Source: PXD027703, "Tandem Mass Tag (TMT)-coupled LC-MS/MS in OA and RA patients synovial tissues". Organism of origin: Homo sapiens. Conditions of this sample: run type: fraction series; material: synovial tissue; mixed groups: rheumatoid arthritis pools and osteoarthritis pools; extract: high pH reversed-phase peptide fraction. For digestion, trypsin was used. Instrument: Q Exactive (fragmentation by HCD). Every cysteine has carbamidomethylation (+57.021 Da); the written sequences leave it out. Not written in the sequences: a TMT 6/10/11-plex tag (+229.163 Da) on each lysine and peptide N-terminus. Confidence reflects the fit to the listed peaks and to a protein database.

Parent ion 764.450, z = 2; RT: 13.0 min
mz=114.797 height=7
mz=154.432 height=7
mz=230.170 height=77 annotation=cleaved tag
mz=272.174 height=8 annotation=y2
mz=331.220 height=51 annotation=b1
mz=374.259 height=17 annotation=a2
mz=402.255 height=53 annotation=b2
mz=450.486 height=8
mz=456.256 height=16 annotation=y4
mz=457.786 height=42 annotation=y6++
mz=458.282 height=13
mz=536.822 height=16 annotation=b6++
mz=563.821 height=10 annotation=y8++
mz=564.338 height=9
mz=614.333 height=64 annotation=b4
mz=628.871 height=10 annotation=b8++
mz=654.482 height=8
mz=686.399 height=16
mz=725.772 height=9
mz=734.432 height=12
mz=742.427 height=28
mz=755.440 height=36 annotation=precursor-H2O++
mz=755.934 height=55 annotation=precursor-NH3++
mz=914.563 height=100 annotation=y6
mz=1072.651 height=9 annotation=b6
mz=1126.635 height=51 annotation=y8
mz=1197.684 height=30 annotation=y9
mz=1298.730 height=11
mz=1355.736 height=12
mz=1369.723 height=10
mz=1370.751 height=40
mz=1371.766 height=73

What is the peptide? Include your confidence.
1. TAPDTKPSPR: 0.98

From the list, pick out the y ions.
y2, y4, y6, y8 and y9.

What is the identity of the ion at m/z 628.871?
That's b8++ at m/z 628.871, in other words the first 8 residues (TAPDTKPS), charge 2+.

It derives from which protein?
Tenascin-X (TNXB, P22105), residues 3348 to 3357.